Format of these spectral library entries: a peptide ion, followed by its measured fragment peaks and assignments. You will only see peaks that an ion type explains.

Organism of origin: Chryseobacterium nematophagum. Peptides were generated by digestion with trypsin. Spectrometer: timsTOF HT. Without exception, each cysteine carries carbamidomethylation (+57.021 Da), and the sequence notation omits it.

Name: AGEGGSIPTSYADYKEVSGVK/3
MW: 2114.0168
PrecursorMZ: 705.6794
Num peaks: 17
554.258 5 b7-H2O
572.266 3 b7
635.267 3 internal PTSYAD
909.509 3 y8
929.470 8 y18++
1024.542 2 y9
1095.566 2 y10
1345.669 7 y12
1446.718 6 y13
1543.769 100 y14
1656.856 10 y15
1743.881 6 y16
1800.903 6 y17
1839.919 2 y18-H2O
1986.974 3 y19
2025.984 4 y20-H2O
2115.027 3 p
Confidence in the match: high, 99%

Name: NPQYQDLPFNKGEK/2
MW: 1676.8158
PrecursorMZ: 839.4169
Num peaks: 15
340.161 19 b3
407.157 20 internal YQD
673.325 19 b11++
746.314 24 b6
819.432 52 y7
830.416 19 p-H2O++
830.896 42 p-NH3++
859.392 13 b7
860.399 14 b7 M+1
932.518 15 y8
1175.628 12 y10
1338.674 12 y11
1448.699 27 y12-H2O
1466.732 52 y12
1563.785 100 y13
Confidence in the match: high, 99%

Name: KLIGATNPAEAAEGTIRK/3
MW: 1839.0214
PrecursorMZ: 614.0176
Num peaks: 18
574.369 34 y5
685.393 8 y6-H2O
698.419 100 b7
703.409 47 y6
714.885 15 y14++
743.388 17 y15++
774.449 43 y7
845.484 50 y8
866.510 25 b9
956.518 11 y9-H2O
974.528 48 y9
995.554 22 b10
1045.560 9 y10
1142.619 14 y11
1485.772 25 y15
1598.850 23 y16
1711.946 9 y17
1840.036 35 p
Confidence in the match: high, 99%